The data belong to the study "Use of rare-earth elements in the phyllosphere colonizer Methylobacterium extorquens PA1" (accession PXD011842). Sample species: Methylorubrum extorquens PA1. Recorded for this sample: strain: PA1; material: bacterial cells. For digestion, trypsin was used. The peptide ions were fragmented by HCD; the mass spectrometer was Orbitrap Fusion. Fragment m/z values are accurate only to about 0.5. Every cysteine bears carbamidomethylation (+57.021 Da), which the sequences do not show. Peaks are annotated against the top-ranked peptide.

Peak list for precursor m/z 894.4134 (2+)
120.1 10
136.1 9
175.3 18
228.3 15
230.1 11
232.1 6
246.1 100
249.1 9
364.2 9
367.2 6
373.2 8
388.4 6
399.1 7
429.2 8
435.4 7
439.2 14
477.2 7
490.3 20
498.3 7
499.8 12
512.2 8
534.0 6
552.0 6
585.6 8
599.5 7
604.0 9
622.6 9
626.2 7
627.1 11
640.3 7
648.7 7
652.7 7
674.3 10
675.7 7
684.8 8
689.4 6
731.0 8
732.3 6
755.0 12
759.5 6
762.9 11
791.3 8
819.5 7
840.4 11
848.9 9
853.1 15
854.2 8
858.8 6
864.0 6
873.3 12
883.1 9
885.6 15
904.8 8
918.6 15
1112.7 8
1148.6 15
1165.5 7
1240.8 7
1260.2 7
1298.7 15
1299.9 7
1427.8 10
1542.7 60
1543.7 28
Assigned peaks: {"175.3": "y1", "246.1": "y2", "490.3": "y4", "439.2": "b3", "1298.7": "b10", "1427.8": "b11", "1542.7": "b12", "228.3": "y2-H2O", "1148.6": "y9-NH3", "885.6": "prec-H2O 2+", "120.1": "imm. F", "1299.9": "b10 isotope", "1543.7": "b12 isotope"}
Hits:
1. YFQIAPCFRDEDAR	99%
Molecular formula: C79H114N22O24S; Calculated mass: 1786.8097 Da; Matched intensity: 44%; Bonds covered: 5 of 13; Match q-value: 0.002; Protein: Aspartate--tRNA(Asp/Asn) ligase (aspS, B7KN33); Location: 213-226; Measured neutral mass: 1786.812 Da